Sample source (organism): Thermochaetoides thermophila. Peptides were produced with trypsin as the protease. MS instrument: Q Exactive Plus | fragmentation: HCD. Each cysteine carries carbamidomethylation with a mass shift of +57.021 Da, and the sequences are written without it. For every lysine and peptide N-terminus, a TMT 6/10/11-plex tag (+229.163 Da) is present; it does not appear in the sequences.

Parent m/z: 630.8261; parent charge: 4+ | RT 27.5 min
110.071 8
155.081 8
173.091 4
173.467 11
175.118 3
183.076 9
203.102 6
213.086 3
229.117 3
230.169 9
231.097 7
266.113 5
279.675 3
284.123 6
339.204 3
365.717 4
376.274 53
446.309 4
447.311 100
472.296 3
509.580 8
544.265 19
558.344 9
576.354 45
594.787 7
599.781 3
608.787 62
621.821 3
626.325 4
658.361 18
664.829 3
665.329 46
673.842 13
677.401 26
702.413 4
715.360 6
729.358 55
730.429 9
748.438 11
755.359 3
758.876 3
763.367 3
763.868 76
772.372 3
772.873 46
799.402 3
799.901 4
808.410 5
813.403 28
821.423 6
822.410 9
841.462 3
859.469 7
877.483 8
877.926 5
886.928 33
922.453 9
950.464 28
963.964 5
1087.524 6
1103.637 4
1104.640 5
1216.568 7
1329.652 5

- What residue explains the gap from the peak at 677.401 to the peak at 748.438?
  A gap of 71.037 fits alanine (A), residue mass 71.037.

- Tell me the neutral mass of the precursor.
  (m/z − 1.00728) × 4 = 2519.275 Da.

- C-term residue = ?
  Lysine, symbol K.

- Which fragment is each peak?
  110.07 -> imm H, 155.08 -> int. AT-H2O, 173.09 -> int. AT, 203.10 -> int. TE-CO, 213.09 -> int. TE-H2O, 229.12 -> int. VE, 230.17 -> whole tag, 231.10 -> int. TE, 279.68 -> y3-H2O++, 339.20 -> y4++, 365.72 -> y5-H2O++, 376.27 -> y1, 447.31 -> y2, 472.30 -> b2, 544.27 -> b7++, 558.34 -> y3-H2O, 576.35 -> y3, 599.78 -> b8-H2O++, 608.79 -> b8++, 626.33 -> parent-H2O++++, 658.36 -> b4, 665.33 -> b9++, 677.40 -> y4, 729.36 -> b10++, 730.43 -> y5-H2O, 748.44 -> y5, 763.87 -> b11-H2O++, 772.87 -> b11++, 813.40 -> b12-H2O++, 821.42 -> b5, 822.41 -> b12++, 859.47 -> y6-H2O, 877.48 -> y6, 877.93 -> b13-H2O++, 886.93 -> b13++, 922.45 -> b14++, 950.46 -> b6, 963.96 -> b15-H2O++, 1087.52 -> b7, 1216.57 -> b8, 1329.65 -> b9

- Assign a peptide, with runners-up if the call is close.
  ELADYEHELQSVEATEAK
Confidence: high

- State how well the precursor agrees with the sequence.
  With a calculated m/z of 630.8272, the error comes to -1.7 ppm.

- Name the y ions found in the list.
  y1, y2, y3, y4, y5 and y6.

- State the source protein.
  N-acetyltransferase-like protein (CTHT_0064840, G0SG30, Chaetomium thermophilum), residues 24 to 41.

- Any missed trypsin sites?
  No missed cleavages.